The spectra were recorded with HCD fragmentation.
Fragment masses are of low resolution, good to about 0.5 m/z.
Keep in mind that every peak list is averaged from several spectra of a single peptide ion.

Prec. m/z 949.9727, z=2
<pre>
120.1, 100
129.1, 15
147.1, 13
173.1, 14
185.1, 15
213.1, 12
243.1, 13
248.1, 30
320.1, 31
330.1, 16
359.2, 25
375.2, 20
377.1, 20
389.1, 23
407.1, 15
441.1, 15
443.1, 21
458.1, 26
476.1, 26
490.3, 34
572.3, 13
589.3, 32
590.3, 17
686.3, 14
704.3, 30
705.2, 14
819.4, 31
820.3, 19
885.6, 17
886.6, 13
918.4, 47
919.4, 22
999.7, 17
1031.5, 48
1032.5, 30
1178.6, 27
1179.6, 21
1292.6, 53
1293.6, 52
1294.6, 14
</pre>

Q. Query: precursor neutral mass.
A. That works out to 1897.931 Da: (m/z − 1.00728) × 2.

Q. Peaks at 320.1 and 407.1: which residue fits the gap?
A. The peaks are 87.0 apart, matching serine (S) with residue mass 87.0.

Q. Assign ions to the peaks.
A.
120.1	F immonium
129.1	y(1)-H2O
147.1	y(1)
173.1	b(2)
248.1	y(2)
320.1	b(3)
359.2	y(3)-H2O
377.1	y(3)
389.1	b(4)-H2O
407.1	b(4)
476.1	b(5)-H2O
490.3	y(4)
572.3	y(5)-NH3
589.3	y(5)
590.3	y(5) 13C
686.3	y(6)-H2O
704.3	y(6) or b(7)-NH3
819.4	y(7)
820.3	y(7) 13C
918.4	y(8)
919.4	y(8) 13C
1031.5	y(9)
1032.5	y(9) 13C
1178.6	y(10)
1179.6	y(10) 13C
1292.6	y(11)
1293.6	y(11) 13C

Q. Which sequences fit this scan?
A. DGFSSINFLVDDVLETK
Confidence in the match: firm, 99%
Lower-ranked matches: none

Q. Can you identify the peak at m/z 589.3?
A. m/z: 589.3 | Ion: y(5) | Description: the last 5 residues (VLETK), charge 1+

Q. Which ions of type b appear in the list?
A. b2, b3 and b4.

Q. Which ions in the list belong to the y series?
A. y1, y2, y3, y4, y5, y7, y8, y9, y10 and y11.

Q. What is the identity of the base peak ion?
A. What appears at m/z 120.1 is F immonium, namely the immonium ion of phenylalanine.